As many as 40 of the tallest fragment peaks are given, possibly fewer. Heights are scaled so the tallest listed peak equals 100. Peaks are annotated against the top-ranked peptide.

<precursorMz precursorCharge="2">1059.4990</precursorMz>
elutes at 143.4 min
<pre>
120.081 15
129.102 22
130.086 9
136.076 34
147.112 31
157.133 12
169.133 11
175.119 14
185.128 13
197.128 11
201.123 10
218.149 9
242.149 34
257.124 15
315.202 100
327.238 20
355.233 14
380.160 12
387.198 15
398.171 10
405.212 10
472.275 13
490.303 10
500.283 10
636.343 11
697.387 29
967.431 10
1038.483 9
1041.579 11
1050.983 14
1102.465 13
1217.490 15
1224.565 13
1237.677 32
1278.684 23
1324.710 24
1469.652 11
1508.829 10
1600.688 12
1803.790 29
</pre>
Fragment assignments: 315.202 y3; 242.149 b3; 136.076 imm. Y; 147.112 y1; 1803.790 b17; 129.102 y1-18; 327.238 a4; 1217.490 b11; 355.233 b4; 1050.983 prec-17(2+); 1102.465 b10; 185.128 b2; 1224.565 y12; 1600.688 y15; 157.133 a2; 1469.652 y14; 967.431 y18(2+); 500.283 b5-18; 201.123 y2-17; 218.149 y2; 130.086 y1-17
Interpretation: ALGLYMNMADDVLTTGDPAK + a sodium ion in place of a proton (+21.982 Da) (site open)
Assignment confidence: 0.90

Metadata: Digest: trypsin.